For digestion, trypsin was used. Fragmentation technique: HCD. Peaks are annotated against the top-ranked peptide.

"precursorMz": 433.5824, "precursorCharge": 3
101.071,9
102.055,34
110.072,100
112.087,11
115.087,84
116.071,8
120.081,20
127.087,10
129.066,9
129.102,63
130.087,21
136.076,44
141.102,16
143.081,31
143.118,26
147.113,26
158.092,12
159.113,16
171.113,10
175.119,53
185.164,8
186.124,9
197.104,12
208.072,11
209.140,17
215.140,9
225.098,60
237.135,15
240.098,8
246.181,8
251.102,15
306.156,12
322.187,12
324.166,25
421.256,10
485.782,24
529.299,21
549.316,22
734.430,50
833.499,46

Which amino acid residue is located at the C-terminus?
Arginine, R.

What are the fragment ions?
y1+ 175.119 | y2+ 322.187 | y3+ 421.256 | y4+ 549.316 | y5+ 734.430 | y6+ 833.499 | y7++ 485.782 | y8++ 529.299 | b2+ 143.081 | y1-NH3+ 158.092 | a2+ 115.087 | internal AV-CO 143.118 | internal AV 171.113 | internal SH-CO 197.104 | internal HV-CO 209.140 | internal SH 225.098 | internal HV 237.135 | internal VSH-H2O 306.156 | internal VSH 324.166 | imm Q 101.071 | imm H 110.072 | imm R-NH3 112.087 | imm F 120.081

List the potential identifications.
AAVSHVK(+57.02)QVFR
Est. probability: 0.90

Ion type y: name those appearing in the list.
y1, y2, y3, y4, y5, y6, y7 and y8.